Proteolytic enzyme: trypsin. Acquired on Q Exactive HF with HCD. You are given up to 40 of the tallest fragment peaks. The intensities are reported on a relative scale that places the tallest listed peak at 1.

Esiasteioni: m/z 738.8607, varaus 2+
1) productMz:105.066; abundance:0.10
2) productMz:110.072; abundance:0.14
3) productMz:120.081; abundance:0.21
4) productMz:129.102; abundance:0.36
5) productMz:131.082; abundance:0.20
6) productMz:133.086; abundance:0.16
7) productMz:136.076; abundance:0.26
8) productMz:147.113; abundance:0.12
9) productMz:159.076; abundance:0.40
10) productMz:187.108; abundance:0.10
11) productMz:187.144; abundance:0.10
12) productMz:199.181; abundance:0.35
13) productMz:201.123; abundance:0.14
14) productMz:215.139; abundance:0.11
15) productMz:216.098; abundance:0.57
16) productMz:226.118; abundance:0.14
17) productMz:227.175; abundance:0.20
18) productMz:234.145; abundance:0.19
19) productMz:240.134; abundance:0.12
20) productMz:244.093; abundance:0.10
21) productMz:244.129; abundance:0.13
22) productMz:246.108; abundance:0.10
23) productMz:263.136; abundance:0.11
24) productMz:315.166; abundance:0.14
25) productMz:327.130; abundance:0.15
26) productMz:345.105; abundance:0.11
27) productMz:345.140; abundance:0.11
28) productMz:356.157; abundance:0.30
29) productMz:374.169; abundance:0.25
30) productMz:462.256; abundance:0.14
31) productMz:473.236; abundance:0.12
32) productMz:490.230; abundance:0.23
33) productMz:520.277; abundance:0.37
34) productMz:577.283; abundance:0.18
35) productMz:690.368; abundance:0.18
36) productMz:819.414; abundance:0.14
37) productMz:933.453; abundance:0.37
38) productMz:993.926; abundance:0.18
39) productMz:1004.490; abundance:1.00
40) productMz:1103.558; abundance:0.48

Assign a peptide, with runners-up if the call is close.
{"SASQVANEIDDISK": 0.99}

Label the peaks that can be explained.
129.102 -> y1-H2O | 131.082 -> a2 | 147.113 -> y1 | 159.076 -> b2 | 201.123 -> internal IS | 216.098 -> internal SQ | 234.145 -> y2 | 244.093 -> internal NE | 246.108 -> b3 | 315.166 -> internal SQV | 356.157 -> b4-H2O | 374.169 -> b4 | 462.256 -> y4 | 473.236 -> b5 | 577.283 -> y5 | 690.368 -> y6 | 819.414 -> y7 | 933.453 -> y8 | 1004.490 -> y9 | 1103.558 -> y10

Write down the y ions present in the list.
y1, y2, y4, y5, y6, y7, y8, y9 and y10.

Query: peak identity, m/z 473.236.
You are looking at b5 at m/z 473.236, which corresponds to the first 5 residues (SASQV), charge 1+.